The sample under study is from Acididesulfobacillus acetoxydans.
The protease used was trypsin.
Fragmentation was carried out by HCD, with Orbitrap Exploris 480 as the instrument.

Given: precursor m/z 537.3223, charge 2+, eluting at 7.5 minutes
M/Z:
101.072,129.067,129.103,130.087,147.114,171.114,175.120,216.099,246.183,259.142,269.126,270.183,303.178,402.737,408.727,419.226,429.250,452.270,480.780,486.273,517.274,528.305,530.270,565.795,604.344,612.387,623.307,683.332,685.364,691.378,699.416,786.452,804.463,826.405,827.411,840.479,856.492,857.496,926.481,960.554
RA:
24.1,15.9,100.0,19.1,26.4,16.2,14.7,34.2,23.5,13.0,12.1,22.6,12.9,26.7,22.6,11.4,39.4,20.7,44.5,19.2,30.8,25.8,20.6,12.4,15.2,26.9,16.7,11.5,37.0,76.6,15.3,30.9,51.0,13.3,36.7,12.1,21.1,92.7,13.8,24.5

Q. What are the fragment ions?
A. 147.114 -> y(1) | 419.226 -> y(5) | 604.344 -> y(7) | 691.378 -> y(8) | 804.463 -> y(9) | 402.737 -> y(9)^2 | 452.270 -> y(10)^2 | 960.554 -> y(11) | 480.780 -> y(11)^2 | 171.114 -> b(2) | 270.183 -> b(3) | 129.103 -> y(1)-18 | 130.087 -> y(1)-17 | 786.452 -> y(9)-18 | 216.099 -> GGT internal

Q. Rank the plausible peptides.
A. IGVLSGKGGTGK (confident, 99%)

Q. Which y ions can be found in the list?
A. y1, y5, y7, y8, y9, y10 and y11.

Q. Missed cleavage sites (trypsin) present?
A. 1 skipped, after K7.

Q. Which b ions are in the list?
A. b2 and b3.

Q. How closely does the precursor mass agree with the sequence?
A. The m/z calculates to 537.3193, so the error is +5.6 ppm.